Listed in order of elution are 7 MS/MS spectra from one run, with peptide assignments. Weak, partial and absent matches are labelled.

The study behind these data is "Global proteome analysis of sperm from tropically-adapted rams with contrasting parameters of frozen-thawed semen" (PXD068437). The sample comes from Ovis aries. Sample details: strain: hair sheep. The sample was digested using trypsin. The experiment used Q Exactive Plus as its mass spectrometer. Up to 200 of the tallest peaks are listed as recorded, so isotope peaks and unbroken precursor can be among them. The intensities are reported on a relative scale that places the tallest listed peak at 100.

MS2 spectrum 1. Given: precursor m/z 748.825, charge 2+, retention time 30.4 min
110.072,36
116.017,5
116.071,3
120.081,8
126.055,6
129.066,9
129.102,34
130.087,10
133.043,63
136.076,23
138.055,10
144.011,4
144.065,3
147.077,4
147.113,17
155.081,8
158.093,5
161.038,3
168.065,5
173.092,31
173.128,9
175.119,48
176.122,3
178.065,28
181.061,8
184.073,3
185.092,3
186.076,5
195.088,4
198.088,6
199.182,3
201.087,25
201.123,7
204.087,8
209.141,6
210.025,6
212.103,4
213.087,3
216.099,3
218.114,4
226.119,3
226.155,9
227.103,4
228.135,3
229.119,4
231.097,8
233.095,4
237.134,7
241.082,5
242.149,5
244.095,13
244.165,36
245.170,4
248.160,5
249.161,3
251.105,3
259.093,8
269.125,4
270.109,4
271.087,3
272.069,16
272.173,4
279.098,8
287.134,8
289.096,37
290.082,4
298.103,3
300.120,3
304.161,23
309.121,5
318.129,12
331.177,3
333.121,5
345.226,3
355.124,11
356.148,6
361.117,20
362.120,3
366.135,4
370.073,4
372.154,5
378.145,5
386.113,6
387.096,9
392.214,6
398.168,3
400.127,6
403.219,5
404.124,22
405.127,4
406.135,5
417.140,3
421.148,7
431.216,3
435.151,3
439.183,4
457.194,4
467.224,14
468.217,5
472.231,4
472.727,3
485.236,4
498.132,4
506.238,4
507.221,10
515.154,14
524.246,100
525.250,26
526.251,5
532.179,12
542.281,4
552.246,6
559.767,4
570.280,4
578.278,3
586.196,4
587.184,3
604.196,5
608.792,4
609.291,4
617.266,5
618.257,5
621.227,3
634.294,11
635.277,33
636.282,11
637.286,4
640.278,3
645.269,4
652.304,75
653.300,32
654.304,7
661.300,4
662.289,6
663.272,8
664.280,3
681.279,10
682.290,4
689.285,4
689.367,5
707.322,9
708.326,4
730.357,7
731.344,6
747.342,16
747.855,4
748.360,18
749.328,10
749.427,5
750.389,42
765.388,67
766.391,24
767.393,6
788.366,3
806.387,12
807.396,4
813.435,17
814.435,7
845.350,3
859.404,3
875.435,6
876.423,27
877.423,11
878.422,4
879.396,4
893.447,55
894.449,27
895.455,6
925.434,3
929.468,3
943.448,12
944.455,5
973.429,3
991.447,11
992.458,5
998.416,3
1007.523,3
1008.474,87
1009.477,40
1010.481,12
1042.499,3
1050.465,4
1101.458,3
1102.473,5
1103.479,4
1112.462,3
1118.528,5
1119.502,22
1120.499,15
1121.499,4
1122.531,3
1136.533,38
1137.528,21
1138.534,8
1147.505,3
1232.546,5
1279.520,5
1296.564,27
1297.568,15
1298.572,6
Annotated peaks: C(cam) immonium 133.043; Y immonium 136.076; y1-NH3 158.093; a2 173.092; y1 175.119; y1+i 176.122; b2 201.087; internal-QD-CO 216.099; internal-QL 242.149; internal-QD 244.095; internal-EC[Carbamidomethyl]-H2O 272.069; y2-NH3 287.134; internal-C[Carbamidomethyl]Q 289.096; internal-EC[Carbamidomethyl] 290.082; y2 304.161; a3 333.121; b3 361.117; b3+i 362.120; internal-QDQ 372.154; internal-C[Carbamidomethyl]QD 404.124; internal-C[Carbamidomethyl]QD+i 405.127; y3 467.224; internal-QDQL 485.236; y4-H2O 506.238; y4-NH3 507.221; y4 524.246; y4+i 525.250; y4+2i 526.251; internal-C[Carbamidomethyl]QDQ 532.179; y9-H2O²⁺ 559.767; b5-H2O 586.196; b5 604.196; y5-H2O 634.294; y5-NH3 635.277; y5-NH3+i 636.282; y5-NH3+2i 637.286; y10-NH3²⁺ 640.278; y5 652.304; y6 765.388; y6+i 766.391; y6+2i 767.393; b7 845.350; y7-H2O 875.435; y7-NH3 876.423; y7-NH3+i 877.423; y7-NH3+2i 878.422; y7 893.447; y7+i 894.449; y7+2i 895.455; y8-NH3 991.447; y8-NH3+i 992.458; y8 1008.474; y8+i 1009.477; y8+2i 1010.481; y9-H2O 1118.528; y9-NH3 1119.502; y9-NH3+i 1120.499; y9-NH3+2i 1121.499; y9 1136.533; y9+i 1137.528; y9+2i 1138.534; y10 1296.564; y10+i 1297.568; y10+2i 1298.572
Peptide matches: {"AEC[Carbamidomethyl]QDQLQGYER": 0.99}
Modifications: carbamidomethylation on C3 | Intensity explained: 57% | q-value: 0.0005

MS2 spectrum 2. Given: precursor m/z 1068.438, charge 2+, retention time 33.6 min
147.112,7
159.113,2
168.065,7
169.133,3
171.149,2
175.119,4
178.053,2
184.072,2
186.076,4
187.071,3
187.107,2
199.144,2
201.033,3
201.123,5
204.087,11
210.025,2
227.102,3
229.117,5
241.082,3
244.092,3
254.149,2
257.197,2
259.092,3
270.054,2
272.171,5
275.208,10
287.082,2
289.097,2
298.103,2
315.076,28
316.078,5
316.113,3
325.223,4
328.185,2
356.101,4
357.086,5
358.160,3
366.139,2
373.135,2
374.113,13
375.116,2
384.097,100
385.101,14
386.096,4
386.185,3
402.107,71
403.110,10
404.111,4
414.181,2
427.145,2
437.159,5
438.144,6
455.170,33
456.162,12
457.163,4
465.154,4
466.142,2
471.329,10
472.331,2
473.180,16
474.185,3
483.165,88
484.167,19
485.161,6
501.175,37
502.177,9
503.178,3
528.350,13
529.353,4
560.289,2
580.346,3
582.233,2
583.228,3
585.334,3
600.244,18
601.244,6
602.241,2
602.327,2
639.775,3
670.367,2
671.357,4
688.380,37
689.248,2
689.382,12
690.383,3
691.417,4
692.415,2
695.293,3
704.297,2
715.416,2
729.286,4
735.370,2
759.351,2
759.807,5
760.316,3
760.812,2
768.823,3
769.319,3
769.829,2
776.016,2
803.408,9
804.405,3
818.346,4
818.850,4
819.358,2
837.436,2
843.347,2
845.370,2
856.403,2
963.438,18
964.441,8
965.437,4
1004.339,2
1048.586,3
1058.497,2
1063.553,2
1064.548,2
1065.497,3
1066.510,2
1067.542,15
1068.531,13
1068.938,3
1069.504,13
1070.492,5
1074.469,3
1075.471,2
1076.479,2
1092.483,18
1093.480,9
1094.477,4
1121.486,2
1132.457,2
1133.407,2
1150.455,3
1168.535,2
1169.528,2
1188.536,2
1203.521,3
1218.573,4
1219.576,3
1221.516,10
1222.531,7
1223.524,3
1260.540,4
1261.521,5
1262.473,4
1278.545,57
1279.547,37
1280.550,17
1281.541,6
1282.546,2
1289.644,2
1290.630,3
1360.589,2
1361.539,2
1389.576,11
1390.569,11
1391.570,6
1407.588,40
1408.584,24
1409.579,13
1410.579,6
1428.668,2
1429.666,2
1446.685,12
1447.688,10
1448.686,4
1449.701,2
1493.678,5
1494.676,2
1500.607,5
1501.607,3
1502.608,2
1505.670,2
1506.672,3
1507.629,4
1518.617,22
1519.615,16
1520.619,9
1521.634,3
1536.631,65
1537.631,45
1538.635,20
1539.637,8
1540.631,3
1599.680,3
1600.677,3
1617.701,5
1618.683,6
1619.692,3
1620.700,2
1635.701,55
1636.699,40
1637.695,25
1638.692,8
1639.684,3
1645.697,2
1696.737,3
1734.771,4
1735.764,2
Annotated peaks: y1 147.112; internal-SV-CO 159.113; internal-VV-CO 171.149; internal-EG 187.071; internal-SV 187.107; internal-VV 199.144; b2 201.033; internal-VE-CO 201.123; internal-VE 229.117; internal-EE-H2O 241.082; internal-GPV 254.149; y2-H2O 257.197; internal-EE 259.092; y2 275.208; a3 287.082; internal-EEG-H2O 298.103; b3 315.076; b3+i 316.078; internal-EEG 316.113; internal-PVK 325.223; internal-VVE 328.185; internal-VEE 358.160; a4 374.113; a4+i 375.116; b4-H2O 384.097; b4-H2O+i 385.101; b4 402.107; b4+i 403.110; b4+2i 404.111; internal-C[Carbamidomethyl]GPV 414.181; y4 471.329; y4+i 472.331; a5 473.180; a5+i 474.185; b5-H2O 483.165; b5-H2O+i 484.167; b5 501.175; b5+i 502.177; b5+2i 503.178; y5 528.350; y5+i 529.353; b6-H2O 582.233; b6 600.244; b6+i 601.244; y11²⁺ 639.775; y6-NH3 671.357; y6 688.380; y6+i 689.382; y6+2i 690.383; y12-H2O²⁺ 695.293; y12²⁺ 704.297; b7 729.286; y13-H2O²⁺ 759.807; y13²⁺ 768.823; y13²⁺+i 769.319; y7 803.408; y7+i 804.405; y14²⁺ 818.346; y14²⁺+i 818.850; y14²⁺+2i 819.358; y8 963.438; y8+i 964.441; y8+2i 965.437; y9-H2O 1074.469; y9-H2O+i 1075.471; y9-H2O+2i 1076.479; y9 1092.483; y9+i 1093.480; y9+2i 1094.477; y10-H2O 1203.521; y10 1221.516; y10+i 1222.531; y10+2i 1223.524; y11-H2O 1260.540; y11-NH3 1261.521; y11 1278.545; y11+i 1279.547; y11+2i 1280.550; y12-H2O 1389.576; y12-H2O+i 1390.569; y12-H2O+2i 1391.570; y12 1407.588; y12+i 1408.584; y12+2i 1409.579; y12+3i 1410.579; y13-H2O 1518.617; y13-H2O+i 1519.615; y13-H2O+2i 1520.619; y13-H2O+3i 1521.634; y13 1536.631; y13+i 1537.631; y13+2i 1538.635; y13+3i 1539.637; y14-H2O 1617.701; y14-NH3 1618.683; y14-NH3+i 1619.692; y14-NH3+2i 1620.700; y14 1635.701; y14+i 1636.699; y14+2i 1637.695; y14+3i 1638.692; y15 1734.771; y15+i 1735.764
Peptide matches: {"C[Pyro-carbamidomethyl]GNSVVEEGEEC[Carbamidomethyl]DC[Carbamidomethyl]GPVKK": 0.75}

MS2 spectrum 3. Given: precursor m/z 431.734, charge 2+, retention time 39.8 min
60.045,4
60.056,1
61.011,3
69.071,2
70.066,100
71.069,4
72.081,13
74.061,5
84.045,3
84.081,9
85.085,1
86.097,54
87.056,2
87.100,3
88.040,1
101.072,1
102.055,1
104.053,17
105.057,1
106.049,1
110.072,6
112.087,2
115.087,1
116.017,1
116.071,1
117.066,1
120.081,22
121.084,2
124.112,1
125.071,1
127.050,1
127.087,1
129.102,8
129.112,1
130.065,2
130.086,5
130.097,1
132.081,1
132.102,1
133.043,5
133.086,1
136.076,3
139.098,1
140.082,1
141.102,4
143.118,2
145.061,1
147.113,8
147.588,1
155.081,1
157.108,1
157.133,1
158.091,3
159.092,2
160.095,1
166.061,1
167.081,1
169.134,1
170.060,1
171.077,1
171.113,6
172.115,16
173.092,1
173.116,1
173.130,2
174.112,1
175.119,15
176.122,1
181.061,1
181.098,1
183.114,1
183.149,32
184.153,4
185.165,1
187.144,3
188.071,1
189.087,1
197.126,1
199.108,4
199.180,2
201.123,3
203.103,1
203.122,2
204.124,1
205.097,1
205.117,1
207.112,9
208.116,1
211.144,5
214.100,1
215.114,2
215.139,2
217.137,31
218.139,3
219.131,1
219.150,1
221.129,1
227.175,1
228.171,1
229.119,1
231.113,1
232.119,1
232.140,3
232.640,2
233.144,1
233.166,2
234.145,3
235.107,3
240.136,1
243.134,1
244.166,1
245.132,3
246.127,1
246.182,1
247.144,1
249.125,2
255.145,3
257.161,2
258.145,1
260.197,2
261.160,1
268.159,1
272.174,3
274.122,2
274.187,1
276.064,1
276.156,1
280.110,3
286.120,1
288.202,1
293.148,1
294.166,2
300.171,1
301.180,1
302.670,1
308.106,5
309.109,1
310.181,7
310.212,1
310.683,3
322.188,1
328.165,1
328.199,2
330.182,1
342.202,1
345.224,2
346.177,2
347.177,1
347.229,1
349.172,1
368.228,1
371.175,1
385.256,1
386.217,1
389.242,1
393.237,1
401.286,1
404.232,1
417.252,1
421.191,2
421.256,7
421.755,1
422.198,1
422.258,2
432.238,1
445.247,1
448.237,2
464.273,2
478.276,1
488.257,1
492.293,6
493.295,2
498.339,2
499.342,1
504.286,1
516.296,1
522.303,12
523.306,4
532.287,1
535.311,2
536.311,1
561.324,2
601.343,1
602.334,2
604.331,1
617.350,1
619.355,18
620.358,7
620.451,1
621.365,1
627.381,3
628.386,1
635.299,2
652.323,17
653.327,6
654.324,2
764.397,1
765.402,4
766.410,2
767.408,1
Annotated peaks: P immonium 70.066; P immonium+i 71.069; L/I immonium 86.097; L/I immonium+i 87.100; R-NH3 immonium 112.087; F immonium 120.081; F immonium+i 121.084; R immonium 129.112; C(cam) immonium 133.043; internal-LG-CO 143.118; y1-H2O 157.108; y1-NH3 158.091; internal-LG 171.113; y1 175.119; y1+i 176.122; a2 183.149; a2+i 184.153; b2 211.144; y2-NH3 215.114; y2 232.140; y2+i 233.144; internal-FL-CO 233.166; internal-IC[Carbamidomethyl]-CO 246.127; internal-FL 261.160; internal-IC[Carbamidomethyl] 274.122; internal-C[Carbamidomethyl]F-CO 280.110; internal-C[Carbamidomethyl]F 308.106; internal-C[Carbamidomethyl]F+i 309.109; y3-NH3 328.199; y3 345.224; b3 371.175; internal-IC[Carbamidomethyl]F 421.191; internal-IC[Carbamidomethyl]F+i 422.198; y4 492.293; y4+i 493.295; y5-NH3 635.299; y5 652.323; y5+i 653.327; y6 765.402; y6+i 766.410; y6+2i 767.408
Peptide matches: {"PIC[Carbamidomethyl]FLGR": 0.90}
Modifications: carbamidomethylation on C3 | Intensity explained: 47% | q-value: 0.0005

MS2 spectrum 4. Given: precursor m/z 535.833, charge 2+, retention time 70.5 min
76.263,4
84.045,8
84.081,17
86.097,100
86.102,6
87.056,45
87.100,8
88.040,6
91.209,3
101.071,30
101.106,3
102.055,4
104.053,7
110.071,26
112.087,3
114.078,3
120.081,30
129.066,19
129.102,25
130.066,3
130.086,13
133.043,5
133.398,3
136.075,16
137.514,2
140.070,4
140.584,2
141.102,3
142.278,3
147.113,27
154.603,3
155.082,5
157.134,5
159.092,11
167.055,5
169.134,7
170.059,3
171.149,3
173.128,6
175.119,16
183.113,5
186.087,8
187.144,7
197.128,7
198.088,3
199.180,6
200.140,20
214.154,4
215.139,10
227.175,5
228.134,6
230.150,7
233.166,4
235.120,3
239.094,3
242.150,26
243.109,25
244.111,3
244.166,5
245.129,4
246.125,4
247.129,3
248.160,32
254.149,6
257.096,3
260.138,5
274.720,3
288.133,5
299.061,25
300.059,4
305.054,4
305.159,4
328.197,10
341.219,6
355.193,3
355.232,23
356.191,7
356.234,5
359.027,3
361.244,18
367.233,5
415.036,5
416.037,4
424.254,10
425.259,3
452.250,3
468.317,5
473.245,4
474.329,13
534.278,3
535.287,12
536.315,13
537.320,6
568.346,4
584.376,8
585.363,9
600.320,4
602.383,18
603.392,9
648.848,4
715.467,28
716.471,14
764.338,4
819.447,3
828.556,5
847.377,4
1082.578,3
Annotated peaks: Q-NH3 immonium 84.045; K-NH3 immonium 84.081; L/I immonium 86.097; N immonium 87.056; L/I immonium+i 87.100; a2 101.071; K immonium 101.106; b2 129.066; y1-H2O 129.102; y1-NH3 130.086; y1 147.113; y2-H2O 230.150; b3 243.109; b3+i 244.111; y2 248.160; a4 328.197; internal-NLL 341.219; internal-LLQ 355.232; b4 356.191; internal-LLQ+i 356.234; y3 361.244; b5-NH3 452.250; internal-LLQI 468.317; y4 474.329; y5-H2O 584.376; y5-NH3 585.363; y5 602.383; y6 715.467; y6+i 716.471; y7 828.556
Peptide matches: {"GANLLQILTK": 0.99}
Modifications: none | Intensity explained: 52% | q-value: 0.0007

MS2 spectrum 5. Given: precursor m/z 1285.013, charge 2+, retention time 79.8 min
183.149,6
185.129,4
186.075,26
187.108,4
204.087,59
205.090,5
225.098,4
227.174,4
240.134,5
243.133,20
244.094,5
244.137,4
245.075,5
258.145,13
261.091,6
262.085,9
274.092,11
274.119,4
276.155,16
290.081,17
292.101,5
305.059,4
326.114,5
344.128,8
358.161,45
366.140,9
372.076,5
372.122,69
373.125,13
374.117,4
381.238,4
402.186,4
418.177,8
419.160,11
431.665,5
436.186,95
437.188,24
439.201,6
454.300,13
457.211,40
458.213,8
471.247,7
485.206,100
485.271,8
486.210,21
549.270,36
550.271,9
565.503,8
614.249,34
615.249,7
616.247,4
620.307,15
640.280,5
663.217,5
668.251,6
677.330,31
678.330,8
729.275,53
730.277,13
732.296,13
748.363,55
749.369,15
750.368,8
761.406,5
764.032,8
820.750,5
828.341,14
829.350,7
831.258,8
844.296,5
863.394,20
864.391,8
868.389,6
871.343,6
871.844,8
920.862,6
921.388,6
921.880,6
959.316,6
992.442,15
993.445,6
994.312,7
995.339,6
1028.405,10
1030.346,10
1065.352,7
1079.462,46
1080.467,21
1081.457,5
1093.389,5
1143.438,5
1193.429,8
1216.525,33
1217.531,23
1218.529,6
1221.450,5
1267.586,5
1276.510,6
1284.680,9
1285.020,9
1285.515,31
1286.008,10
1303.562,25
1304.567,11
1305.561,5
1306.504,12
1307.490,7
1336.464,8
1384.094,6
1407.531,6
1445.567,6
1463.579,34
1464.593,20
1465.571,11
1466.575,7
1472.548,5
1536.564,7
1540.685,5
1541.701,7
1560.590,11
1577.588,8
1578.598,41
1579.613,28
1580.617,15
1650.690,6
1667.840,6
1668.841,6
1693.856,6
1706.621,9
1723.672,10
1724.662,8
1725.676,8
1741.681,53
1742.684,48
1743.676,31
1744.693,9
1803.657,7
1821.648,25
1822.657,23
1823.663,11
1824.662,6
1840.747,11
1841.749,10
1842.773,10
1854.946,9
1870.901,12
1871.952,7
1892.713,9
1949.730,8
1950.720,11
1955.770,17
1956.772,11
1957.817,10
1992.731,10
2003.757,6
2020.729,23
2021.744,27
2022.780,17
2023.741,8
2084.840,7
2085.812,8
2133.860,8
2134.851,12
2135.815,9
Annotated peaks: internal-AI 185.129; internal-SH 225.098; internal-LL 227.174; internal-LE 243.133; internal-DAG 244.094; internal-LE+i 244.137; internal-ED 245.075; y2-H2O 258.145; internal-C[Carbamidomethyl]E-CO 262.085; internal-IC[Carbamidomethyl] 274.119; y2 276.155; internal-C[Carbamidomethyl]E 290.081; a3 344.128; internal-LED 358.161; b3 372.122; b3+i 373.125; y3-H2O 418.177; y3-NH3 419.160; y3 436.186; y3+i 437.188; a4 457.211; a4+i 458.213; internal-DLLE 471.247; b4 485.206; b4+i 486.210; y4 549.270; y4+i 550.271; b5 614.249; b5+i 615.249; b5+2i 616.247; y5 620.307; y6 677.330; y6+i 678.330; b6 729.275; b6+i 730.277; y13²⁺ 732.296; y7 748.363; y7+i 749.369; y7+2i 750.368; b7 828.341; b7+i 829.350; y8 863.394; y8+i 864.391; y15²⁺ 871.343; y15²⁺+i 871.844; y16²⁺ 920.862; y9 992.442; y9+i 993.445; y10 1079.462; y10+i 1080.467; y11 1216.525; y11+i 1217.531; y11+2i 1218.529; precursor-NH3²⁺ 1276.510; y12 1303.562; y12+i 1304.567; y12+2i 1305.561; y13-H2O 1445.567; y13 1463.579; y13+i 1464.593; b12-H2O 1472.548; y14-H2O 1560.590; b13 1577.588; y14 1578.598; y14+i 1579.613; y14+2i 1580.617; b14 1706.621; y15-H2O 1723.672; y15-H2O+i 1724.662; y15-H2O+2i 1725.676; y15 1741.681; y15+i 1742.684; y15+2i 1743.676; y15+3i 1744.693; b15-H2O 1803.657; b15 1821.648; b15+i 1822.657; b15+2i 1823.663; b15+3i 1824.662; y16 1840.747; y16+i 1841.749; b16 1892.713; b17 1949.730; b17+i 1950.720; y17 1955.770; y17+i 1956.772; b18 2020.729; b18+i 2021.744; y18 2084.840; b19 2133.860; b19+i 2134.851
Peptide matches: {"C[Pyro-carbamidomethyl]DLLEDVYDC[Carbamidomethyl]SHSEDAGAIC[Carbamidomethyl]EK": 0.70}

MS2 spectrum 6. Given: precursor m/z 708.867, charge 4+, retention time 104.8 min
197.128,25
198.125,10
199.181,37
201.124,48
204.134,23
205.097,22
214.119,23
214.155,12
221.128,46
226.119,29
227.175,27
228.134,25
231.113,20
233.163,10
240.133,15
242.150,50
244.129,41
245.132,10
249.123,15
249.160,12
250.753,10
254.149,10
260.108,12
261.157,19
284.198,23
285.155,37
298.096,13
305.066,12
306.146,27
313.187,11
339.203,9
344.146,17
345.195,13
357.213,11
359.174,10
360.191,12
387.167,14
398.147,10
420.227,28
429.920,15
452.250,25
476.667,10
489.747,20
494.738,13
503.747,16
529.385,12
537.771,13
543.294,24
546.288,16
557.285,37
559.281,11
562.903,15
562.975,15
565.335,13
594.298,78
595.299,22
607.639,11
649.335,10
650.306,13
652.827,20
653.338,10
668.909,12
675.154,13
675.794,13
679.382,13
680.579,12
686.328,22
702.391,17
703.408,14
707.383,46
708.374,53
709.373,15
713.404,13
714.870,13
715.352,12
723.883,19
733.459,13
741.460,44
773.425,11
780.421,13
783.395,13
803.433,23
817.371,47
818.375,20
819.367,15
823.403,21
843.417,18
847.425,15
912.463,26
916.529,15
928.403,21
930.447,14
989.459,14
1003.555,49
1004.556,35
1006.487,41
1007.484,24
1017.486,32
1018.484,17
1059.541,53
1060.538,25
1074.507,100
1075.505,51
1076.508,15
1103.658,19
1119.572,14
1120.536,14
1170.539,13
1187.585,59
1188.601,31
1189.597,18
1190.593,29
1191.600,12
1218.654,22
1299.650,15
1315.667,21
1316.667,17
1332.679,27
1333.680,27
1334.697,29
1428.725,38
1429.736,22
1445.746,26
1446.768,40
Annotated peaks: internal-AVL 284.198; internal-NAV 285.155; b3-H2O 339.203; b3 357.213; internal-MEH 398.147; y3 420.227; b8-H2O²⁺ 494.738; b8²⁺ 503.747; y4 557.285; y10²⁺ 594.298; b11²⁺ 652.827; y5 686.328; y12²⁺ 714.870; y6 817.371; y6+i 818.375; b7 843.417; y7 930.447; b8-NH3 989.459; b8 1006.487; b8+i 1007.484; y8 1017.486; y8+i 1018.484; y9 1074.507; y9+i 1075.505; y9+2i 1076.508; b9 1119.572; y10 1187.585; y11 1315.667; y11+i 1316.667; y12 1428.725; y12+i 1429.736
Peptide matches: {"KVEKDENYINAVLQLGSIMEHC[Carbamidomethyl]IK with an M+1 precursor": 0.99}
Modifications: carbamidomethylation on C22 | Intensity explained: 32% | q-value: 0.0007

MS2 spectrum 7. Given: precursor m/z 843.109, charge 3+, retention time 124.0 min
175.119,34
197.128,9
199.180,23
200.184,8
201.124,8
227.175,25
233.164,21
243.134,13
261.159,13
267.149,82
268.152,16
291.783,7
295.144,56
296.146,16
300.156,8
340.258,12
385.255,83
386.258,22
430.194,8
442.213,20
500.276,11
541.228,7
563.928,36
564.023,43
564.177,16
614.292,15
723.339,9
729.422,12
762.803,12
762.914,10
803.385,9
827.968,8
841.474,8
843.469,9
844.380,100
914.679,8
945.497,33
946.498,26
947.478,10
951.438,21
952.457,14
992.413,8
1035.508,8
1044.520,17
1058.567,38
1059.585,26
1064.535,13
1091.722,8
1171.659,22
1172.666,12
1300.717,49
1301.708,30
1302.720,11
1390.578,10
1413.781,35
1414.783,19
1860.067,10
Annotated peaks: y1 175.119; internal-LL-CO 199.180; internal-LL-CO+i 200.184; internal-LS 201.124; internal-LL 227.175; internal-FL-CO 233.164; internal-EL 243.134; internal-FL 261.159; a2 267.149; a2+i 268.152; b2 295.144; b2+i 296.146; y3 385.255; y3+i 386.258; internal-LSND 430.194; b3 442.213; y4 500.276; y6 729.422; y8 945.497; y8+i 946.498; y9 1058.567; y10 1171.659; y10+i 1172.666; y11 1300.717; y12 1413.781; y12+i 1414.783
Peptide matches: {"FFFLSNDELLEILSETKDPLR with an M+1 precursor": 0.95}
Modifications: none | Intensity explained: 58% | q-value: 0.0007